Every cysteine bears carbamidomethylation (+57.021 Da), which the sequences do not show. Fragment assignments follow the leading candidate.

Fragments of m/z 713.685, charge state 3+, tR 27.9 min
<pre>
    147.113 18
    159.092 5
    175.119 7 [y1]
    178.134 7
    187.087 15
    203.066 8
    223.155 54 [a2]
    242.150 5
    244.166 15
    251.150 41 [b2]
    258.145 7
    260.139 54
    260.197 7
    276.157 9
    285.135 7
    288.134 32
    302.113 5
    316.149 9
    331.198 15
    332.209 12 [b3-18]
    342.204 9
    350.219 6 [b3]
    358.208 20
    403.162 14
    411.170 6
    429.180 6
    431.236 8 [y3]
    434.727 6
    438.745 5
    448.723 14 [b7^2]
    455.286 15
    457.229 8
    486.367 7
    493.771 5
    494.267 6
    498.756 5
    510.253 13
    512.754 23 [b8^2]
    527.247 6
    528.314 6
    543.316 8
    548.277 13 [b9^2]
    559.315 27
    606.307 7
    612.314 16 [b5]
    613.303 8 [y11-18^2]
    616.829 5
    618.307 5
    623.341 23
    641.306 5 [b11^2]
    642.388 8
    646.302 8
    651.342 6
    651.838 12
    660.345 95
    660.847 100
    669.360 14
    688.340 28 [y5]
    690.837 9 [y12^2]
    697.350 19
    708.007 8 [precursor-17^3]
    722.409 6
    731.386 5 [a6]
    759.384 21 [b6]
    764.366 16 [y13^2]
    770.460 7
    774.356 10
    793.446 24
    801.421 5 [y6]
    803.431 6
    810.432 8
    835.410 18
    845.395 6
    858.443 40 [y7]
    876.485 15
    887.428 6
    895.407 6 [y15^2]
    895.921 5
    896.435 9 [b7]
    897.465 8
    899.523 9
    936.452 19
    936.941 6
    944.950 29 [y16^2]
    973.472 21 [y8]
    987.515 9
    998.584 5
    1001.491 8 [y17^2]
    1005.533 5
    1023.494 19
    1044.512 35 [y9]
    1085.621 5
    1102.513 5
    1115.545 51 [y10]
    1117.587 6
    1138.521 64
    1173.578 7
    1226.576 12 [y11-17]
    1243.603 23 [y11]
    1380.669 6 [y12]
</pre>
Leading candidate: HIVFDFHQAADGIQEQQR
ID confidence: very high
PTMs: none
Molecular formula: C94H139N29O29
Matched intensity: 36%
Cleavages seen: 14 of 17
Source protein: Adenylosuccinate synthetase isozyme 2 (ADSS2, P30520)
Residues: 134-151
Taxon: Homo sapiens
Stretches of unproven order: F4-D5, Q14-E15
Looks chimeric with: TWDSTFCAVNPK, 2+, precursor 713.33. Ions: 147.11 -> y1; 244.17 -> y2; 288.13 -> b2; 358.21 -> y3; 403.16 -> b3; 528.31 -> y5; 835.41 -> y7; 1023.49 -> y9; 1138.52 -> y10

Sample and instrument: Source organism: Homo sapiens. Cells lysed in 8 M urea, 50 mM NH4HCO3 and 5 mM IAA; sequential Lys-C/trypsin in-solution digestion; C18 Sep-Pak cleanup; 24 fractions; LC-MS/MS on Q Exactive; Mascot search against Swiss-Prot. The sample: run type: fraction series; strain: Hep3B; material: cells; health: hepatocellular carcinoma; method: Q Exactive, data-dependent LC-MS/MS; fraction: fraction 7. The method of fragmentation was HCD.